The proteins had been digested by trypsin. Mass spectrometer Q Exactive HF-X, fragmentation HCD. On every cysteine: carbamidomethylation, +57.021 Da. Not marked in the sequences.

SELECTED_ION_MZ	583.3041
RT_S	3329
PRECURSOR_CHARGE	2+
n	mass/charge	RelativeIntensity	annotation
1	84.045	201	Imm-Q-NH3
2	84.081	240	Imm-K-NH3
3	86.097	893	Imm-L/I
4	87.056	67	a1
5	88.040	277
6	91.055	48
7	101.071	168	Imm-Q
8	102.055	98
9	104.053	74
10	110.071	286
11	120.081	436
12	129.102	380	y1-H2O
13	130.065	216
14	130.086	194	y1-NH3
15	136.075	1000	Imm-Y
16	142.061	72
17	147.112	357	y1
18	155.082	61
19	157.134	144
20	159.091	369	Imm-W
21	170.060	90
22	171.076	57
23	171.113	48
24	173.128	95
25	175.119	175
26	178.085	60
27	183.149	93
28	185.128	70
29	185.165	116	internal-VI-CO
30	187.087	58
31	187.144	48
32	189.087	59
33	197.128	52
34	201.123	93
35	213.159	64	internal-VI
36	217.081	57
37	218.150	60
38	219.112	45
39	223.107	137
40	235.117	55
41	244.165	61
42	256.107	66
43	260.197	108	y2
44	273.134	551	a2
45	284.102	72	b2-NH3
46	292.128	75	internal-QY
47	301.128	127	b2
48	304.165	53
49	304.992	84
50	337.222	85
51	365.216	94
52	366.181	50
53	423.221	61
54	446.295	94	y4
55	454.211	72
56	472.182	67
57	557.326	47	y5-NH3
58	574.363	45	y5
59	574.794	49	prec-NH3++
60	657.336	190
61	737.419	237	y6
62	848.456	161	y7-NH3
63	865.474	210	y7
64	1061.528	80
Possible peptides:
  NWQYQSVIK - very high, 99%
Modifications: none
Molecular formula: C54H80N14O15
Calculated monoisotopic mass: 1164.5928 Da
Share of listed intensity explained: 59%
Cleavages seen: 6 of 8
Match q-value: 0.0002
Measured neutral mass: 1164.594 Da
Order taken from the database: N1-W2, S6-V7